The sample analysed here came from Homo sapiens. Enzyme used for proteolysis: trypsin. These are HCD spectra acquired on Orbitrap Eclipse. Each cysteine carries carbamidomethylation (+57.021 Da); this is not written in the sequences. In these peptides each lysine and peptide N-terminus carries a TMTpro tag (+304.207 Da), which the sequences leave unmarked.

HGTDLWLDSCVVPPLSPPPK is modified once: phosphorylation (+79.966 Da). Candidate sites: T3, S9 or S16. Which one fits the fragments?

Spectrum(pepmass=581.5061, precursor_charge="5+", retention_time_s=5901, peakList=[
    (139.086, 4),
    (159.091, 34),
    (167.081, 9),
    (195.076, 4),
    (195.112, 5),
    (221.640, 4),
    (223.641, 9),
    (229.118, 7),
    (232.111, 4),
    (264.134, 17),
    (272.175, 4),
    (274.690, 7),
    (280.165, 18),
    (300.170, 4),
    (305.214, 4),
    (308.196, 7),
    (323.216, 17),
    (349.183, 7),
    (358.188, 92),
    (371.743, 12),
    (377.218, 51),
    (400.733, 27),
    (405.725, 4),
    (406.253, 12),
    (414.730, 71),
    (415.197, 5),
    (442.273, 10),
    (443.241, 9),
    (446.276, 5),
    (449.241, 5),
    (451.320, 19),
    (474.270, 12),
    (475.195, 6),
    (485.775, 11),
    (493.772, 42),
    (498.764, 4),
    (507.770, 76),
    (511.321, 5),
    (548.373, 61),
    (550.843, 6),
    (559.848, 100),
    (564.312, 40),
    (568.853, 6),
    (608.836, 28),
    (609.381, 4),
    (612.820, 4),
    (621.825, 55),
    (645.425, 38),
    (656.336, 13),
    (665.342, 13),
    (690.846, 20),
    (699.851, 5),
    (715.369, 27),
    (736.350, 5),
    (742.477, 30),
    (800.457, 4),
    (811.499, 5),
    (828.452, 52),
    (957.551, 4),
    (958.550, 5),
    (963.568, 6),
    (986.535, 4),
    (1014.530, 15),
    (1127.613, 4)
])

The modification lies on S16, hence HGTDLWLDSCVVPPLS(+79.97)PPPK. S16, not S9, is consistent with y8++ at 608.836 and b9++ at 665.342. The modification must be on S16, not on T3, to fit b4++ at 358.188, b5++ at 414.730 and b6++ at 507.770.

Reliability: 99%
Labelled peaks:
| m/z | ion |
|---|---|
| 451.32 | y1 |
| 548.37 | y2 |
| 274.69 | y2++ |
| 645.43 | y3 |
| 323.22 | y3++ |
| 742.48 | y4 |
| 371.74 | y4++ |
| 608.84 | y8++ |
| 442.27 | b1 |
| 221.64 | b1++ |
| 715.37 | b4 |
| 358.19 | b4++ |
| 828.45 | b5 |
| 414.73 | b5++ |
| 1014.53 | b6 |
| 507.77 | b6++ |
| 1127.61 | b7 |
| 564.31 | b7++ |
| 621.83 | b8++ |
| 665.34 | b9++ |
| 811.50 | y5-H3PO4 |
| 406.25 | y5-H3PO4++ |
| 511.32 | y7-H3PO4++ |
| 559.85 | y8-H3PO4++ |
| 609.38 | y9-H3PO4++ |
| 349.18 | b4-H2O++ |
| 405.73 | b5-H2O++ |
| 498.76 | b6-H2O++ |
| 612.82 | b8-H2O++ |
| 656.34 | b9-H2O++ |
| 736.35 | b10-H2O++ |
| 800.46 | a5 |
| 986.54 | a6 |
| 195.11 | int. PP |
| 229.12 | int. DL |
| 272.18 | int. LW-CO |
| 300.17 | int. LW |
| 308.20 | int. PPL |
| 415.20 | int. DLW |
| 475.20 | int. PPLS(+79.97) |
| 159.09 | imm. W |
| 305.21 | tag ion |